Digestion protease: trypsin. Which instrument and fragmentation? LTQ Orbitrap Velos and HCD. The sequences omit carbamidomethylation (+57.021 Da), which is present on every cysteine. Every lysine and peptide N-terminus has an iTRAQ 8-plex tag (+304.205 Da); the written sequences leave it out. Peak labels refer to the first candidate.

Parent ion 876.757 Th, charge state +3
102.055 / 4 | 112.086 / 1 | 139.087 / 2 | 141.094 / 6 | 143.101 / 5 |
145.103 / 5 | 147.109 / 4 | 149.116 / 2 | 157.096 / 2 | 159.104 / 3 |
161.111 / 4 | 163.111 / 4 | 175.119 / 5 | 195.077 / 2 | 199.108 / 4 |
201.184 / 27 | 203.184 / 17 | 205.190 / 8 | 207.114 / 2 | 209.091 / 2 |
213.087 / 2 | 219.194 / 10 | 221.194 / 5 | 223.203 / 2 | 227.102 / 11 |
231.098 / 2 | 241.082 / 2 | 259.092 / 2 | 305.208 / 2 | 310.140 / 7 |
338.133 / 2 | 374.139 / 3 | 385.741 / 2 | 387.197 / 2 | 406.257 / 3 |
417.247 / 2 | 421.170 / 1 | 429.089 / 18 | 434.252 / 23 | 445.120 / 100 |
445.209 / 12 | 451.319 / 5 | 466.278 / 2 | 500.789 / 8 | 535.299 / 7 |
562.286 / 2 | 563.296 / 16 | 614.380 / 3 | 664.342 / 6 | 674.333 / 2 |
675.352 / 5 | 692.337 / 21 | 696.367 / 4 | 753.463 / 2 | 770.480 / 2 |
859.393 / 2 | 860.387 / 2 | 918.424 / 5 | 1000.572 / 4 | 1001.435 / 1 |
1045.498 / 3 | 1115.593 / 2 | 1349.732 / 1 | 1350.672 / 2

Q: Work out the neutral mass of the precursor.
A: M = (m/z − 1.00728) × 3 = 2627.249 Da.

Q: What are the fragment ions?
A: [(451.32, "y1"), (614.38, "y2"), (770.48, "y3"), (385.74, "y3²⁺"), (1000.57, "y5"), (500.79, "y5²⁺"), (1115.59, "y6"), (675.35, "y8²⁺"), (434.25, "b1"), (563.30, "b2"), (692.34, "b3"), (918.42, "b5"), (753.46, "y3-NH3"), (674.33, "b3-H2O"), (406.26, "a1"), (535.30, "a2"), (664.34, "a3"), (374.14, "PEM(ox) internal"), (387.20, "TER internal"), (102.06, "imm(E)"), (112.09, "imm(R-NH3)"), (305.21, "intact tag")]

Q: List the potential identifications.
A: EEEPEM(ox)VDSFDTERYK - 99%

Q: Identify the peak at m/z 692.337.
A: m/z 692.337 is b3: the first 3 residues (EEE), charge 1+.